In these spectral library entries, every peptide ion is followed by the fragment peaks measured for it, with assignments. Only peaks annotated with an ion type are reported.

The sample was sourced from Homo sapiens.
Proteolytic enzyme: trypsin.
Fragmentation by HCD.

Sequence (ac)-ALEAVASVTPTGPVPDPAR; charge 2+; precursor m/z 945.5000
175.119 6 y1
213.087 1 internal-PD
227.139 11 b2
243.134 7 internal-LE
314.171 6 internal-LEA
343.209 47 y3
356.181 51 b3
427.219 100 b4
526.287 73 b5
555.288 13 y5
597.325 28 b6
666.346 17 b7-H2O
684.357 4 b7
751.408 3 y7
765.411 7 b8-H2O
808.430 7 y8
884.476 6 b9
909.474 3 y9
1006.531 67 y10
1089.573 1 y11-H2O
1107.580 68 y11
1206.651 16 y12
1275.668 1 y13-H2O
1293.678 26 y13
1364.719 24 y14
Assignment confidence: 0.99

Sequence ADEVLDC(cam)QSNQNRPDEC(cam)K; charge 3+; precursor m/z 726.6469
129.103 4 y1-H2O
133.044 4 imm. C(cam)
159.077 24 a2
187.072 95 b2
201.124 16 internal-EV-CO
229.119 9 internal-EV
245.077 17 internal-DE
307.144 22 y2
316.115 100 b3
344.145 7 internal-DEV
387.188 6 a4
415.184 25 b4
418.175 14 y3-H2O
436.187 9 y3
648.268 24 y5
768.323 20 y12²⁺
825.839 23 y13²⁺
826.339 30 y13²⁺ M+1
882.374 49 y14²⁺
931.907 8 y15²⁺
1160.516 6 y9
1247.543 16 y10
Assignment confidence: 0.99

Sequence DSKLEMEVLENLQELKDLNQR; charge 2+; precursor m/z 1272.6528
175.118 9 y1
303.176 12 y2
417.220 23 y3
426.234 14 b4-H2O
444.245 18 b4
530.305 77 y4
573.290 21 b5
645.330 59 y5
704.328 10 b6
773.425 36 y6
833.369 13 b7
886.509 31 y7
932.436 27 b8
986.517 9 y16²⁺
1015.551 31 y8
1045.523 22 b9
1107.569 12 y18²⁺
1126.586 8 y9-NH3
1143.608 32 y9
1174.558 16 b10
1215.145 40 y20²⁺
1256.688 25 y10
1264.145 100 parent-NH3²⁺
1353.720 8 y11-NH3
1370.736 49 y11
1401.694 10 b12
1499.779 47 y12
1612.866 54 y13
1840.967 19 y15
1899.967 9 b16
2015.018 14 b17
Assignment confidence: 0.99